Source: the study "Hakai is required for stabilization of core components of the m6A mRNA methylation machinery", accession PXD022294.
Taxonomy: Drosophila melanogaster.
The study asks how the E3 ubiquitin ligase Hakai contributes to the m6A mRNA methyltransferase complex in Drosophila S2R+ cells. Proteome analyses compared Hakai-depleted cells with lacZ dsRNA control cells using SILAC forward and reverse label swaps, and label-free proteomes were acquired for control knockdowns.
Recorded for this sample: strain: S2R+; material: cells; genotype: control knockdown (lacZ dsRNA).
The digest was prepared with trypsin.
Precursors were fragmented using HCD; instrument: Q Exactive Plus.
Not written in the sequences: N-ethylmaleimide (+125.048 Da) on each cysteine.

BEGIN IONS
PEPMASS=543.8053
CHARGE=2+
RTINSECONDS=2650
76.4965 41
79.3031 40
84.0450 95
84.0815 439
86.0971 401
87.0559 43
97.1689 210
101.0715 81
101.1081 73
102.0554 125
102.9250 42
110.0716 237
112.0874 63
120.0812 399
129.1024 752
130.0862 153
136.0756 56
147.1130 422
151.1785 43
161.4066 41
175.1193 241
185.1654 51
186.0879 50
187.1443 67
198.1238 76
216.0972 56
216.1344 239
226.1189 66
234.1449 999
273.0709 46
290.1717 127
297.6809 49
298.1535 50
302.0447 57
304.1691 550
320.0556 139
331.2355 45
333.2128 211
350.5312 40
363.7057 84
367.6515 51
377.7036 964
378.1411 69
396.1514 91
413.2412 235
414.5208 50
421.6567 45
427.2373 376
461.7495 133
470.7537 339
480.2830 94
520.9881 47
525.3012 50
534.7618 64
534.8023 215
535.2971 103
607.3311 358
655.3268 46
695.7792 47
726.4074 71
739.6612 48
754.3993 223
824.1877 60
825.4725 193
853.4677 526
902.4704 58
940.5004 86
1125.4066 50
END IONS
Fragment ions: 147.1130 = y1 | 234.1449 = y2 | 333.2128 = y3 | 480.2830 = y4 | 607.3311 = b5 | 304.1691 = b5++ | 754.3993 = b6 | 377.7036 = b6++ | 853.4677 = b7 | 427.2373 = b7++ | 940.5004 = b8 | 470.7537 = b8++ | 129.1024 = y1-H2O | 130.0862 = y1-NH3 | 216.1344 = y2-H2O | 461.7495 = b8-H2O++ | 726.4074 = a6 | 825.4725 = a7 | 534.8023 = p-H2O++ | 535.2971 = p-NH3++ | 84.0450 = immonium E-H2O | 84.0815 = immonium K-NH3 | 86.0971 = immonium L/I | 101.1081 = immonium K | 102.0554 = immonium E | 110.0716 = immonium H | 112.0874 = immonium R-NH3 | 120.0812 = immonium F
Top hit: RLEAHFVSK
Confidence: 90%
Precursor mass error: -2.0 ppm
Matched intensity: 76%
Backbone bonds with an ion: 4 of 8
Organism: Drosophila melanogaster
Neutral mass: 1085.596 Da
Order not fixed by the main ion series: R1-H5